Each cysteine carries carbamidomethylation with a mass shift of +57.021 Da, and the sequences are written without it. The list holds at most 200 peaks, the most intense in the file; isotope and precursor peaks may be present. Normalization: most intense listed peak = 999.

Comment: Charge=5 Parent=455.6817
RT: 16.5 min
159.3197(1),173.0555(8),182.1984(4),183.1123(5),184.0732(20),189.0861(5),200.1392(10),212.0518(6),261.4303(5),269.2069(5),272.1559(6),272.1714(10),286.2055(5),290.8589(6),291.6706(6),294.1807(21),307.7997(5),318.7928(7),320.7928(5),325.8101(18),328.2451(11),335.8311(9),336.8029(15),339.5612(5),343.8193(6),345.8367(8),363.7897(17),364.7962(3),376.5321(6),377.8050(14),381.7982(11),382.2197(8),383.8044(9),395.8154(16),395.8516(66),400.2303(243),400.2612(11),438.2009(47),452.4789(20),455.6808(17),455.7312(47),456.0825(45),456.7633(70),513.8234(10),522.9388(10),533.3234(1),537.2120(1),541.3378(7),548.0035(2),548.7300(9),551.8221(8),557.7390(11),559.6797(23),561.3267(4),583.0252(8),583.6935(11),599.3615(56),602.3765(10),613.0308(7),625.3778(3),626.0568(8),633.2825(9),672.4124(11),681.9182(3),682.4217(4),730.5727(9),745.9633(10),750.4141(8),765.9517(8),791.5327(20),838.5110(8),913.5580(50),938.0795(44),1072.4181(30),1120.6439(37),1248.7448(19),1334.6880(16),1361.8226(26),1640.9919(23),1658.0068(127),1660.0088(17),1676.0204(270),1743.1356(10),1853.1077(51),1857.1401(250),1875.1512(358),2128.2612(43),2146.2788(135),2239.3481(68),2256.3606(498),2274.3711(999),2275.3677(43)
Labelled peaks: int. AK (200.1392) | b5-NH3++ (291.6706) | y2+ (294.1807) | b3-H2O+ (382.2197) | b3+ (400.2303) | prec^5 (455.6808) | b9++ (513.8234) | y9-H2O++ (551.8221) | b5+ (599.3615) | y11-H2O++ (672.4124) | y6+ (750.4141) | y14++ (838.5110) | b8+ (913.5580) | y16++ (938.0795) | y9+ (1120.6439) | y10+ (1248.7448) | y11+ (1361.8226) | y14-H2O+ (1658.0068) | y14+ (1676.0204) | b16+ (1853.1077) | y16-H2O+ (1857.1401) | y16+ (1875.1512) | b18+ (2128.2612) | prec+ (2274.3711) | prec+ iso1 (2275.3677)
Best candidate: RKDAKSVKIKKNKDNVKFK
Confidence: 90%
Modifications: none
Calculated monoisotopic mass: 2273.3696 Da
Precursor error: +1.1 ppm
Organism: Homo sapiens
Measured neutral mass: 2273.372 Da
Stretches of unproven order: R1-D3, A4-K5, S6-K8, K11-K13, D14-V16

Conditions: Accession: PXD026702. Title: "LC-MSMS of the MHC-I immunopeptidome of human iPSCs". Biological source: Homo sapiens. Conditions of this sample: strain: Fibro-iPSC; material: cells; treatment: untreated; extract: MHC class I immunoprecipitation (W6/32). Enzyme field: none; sample not digested. Acquired on Q Exactive HF.